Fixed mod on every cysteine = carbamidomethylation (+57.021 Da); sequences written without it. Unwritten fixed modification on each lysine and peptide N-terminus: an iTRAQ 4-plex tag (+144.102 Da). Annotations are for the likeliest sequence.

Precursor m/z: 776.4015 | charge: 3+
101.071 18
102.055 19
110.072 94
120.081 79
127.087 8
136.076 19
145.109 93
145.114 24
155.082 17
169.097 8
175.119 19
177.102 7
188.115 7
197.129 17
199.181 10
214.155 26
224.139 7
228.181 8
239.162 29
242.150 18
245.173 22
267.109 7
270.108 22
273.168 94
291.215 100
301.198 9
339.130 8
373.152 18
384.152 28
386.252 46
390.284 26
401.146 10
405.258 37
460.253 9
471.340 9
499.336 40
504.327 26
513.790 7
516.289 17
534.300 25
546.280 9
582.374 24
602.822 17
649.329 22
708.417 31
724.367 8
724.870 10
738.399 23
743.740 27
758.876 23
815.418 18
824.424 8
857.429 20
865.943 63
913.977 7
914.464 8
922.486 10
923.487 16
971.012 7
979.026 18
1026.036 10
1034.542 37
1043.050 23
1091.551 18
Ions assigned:
- y1 +K, 291.215
- y2 +N, 405.258
- y3 +E, 534.300
- y4 +D, 649.329
- y8, 1091.551
- y8(2+), 546.280
- y9(2+) +L, 602.822
- y11(2+) +NE, 724.367
- b1 +Q, 273.168
- b2 +L, 386.252
- b3 +L, 499.336
- y3-H2O, 516.289
- y12-H3PO4(2+), 758.876
- y13-H3PO4(2+), 815.418
- y14-H3PO4(2+), 865.943
- y15-H3PO4(2+), 922.486
- y16-H3PO4(2+), 979.026
- b4-H2O, 582.374
- a1, 245.173
- a3, 471.340
- prec-H3PO4(3+), 743.740
- Q immonium, 101.071
- E immonium, 102.055
- tag ion, 145.109
- y11(2+) M+1, 724.870
Top candidate: QLLTLS(ph)NELSQARDENK
Certainty: possible
Close rivals: QLLT(ph)LSNELSQARDENK [unlikely]
Too few site-determining ions to place the modification firmly.
From protein: Ezrin (Ezr, P26040) | Precursor neutral mass: 2326.183 Da

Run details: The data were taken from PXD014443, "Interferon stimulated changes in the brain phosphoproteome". Organism: Mus musculus. Experimental condition: material: primary astrocytes; extract: singly phosphorylated peptides; fraction: 2. Enzyme used for proteolysis: trypsin. For these measurements the instrument was Q Exactive.